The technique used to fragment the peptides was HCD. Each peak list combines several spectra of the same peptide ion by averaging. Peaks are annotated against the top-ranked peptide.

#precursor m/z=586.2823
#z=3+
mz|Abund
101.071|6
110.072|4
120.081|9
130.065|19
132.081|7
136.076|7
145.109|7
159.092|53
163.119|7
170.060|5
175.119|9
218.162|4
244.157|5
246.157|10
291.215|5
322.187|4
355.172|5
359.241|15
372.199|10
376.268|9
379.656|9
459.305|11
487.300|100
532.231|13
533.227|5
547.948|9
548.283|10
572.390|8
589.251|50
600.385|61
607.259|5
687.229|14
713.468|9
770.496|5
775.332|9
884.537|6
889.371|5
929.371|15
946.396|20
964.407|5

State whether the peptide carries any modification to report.
Yes. Modification(s): an iTRAQ 4-plex tag on the N-terminus, carbamidomethylation on C10 and phosphorylation on S12.

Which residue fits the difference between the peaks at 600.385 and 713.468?
Difference 113.083, in line with leucine or isoleucine (L/I) (residue mass 113.084).

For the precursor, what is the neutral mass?
That works out to 1755.825 Da: (m/z − 1.00728) × 3.

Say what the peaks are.
y1 175.119; y5 687.229; b1 246.157; b2 359.241; b3 487.300; b4 600.385; b5 713.468; b6 770.496; b7 884.537; y3-H3PO4 372.199; y4-H3PO4 532.231; y5-H3PO4 589.251; y6-H3PO4 775.332; y7-H3PO4 889.371; y8-H3PO4 946.396; a1 218.162; a3 459.305; a4 572.390; Imm-Q 101.071; Imm-W 159.092; tag ion 145.109; y4-H3PO4 isotope 533.227

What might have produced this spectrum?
{"(itraq4)-TIQIIGNWGC(cam)QS(ph)R": "99%"}

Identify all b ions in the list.
b1, b2, b3, b4, b5, b6 and b7.

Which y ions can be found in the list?
y1 and y5.

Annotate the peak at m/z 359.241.
For m/z 359.241, the assignment is b2: the first 2 residues (TI), charge 1+.

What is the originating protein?
Ras GTPase-activating protein 2 (Rasa2, P58069), residues 543 to 555.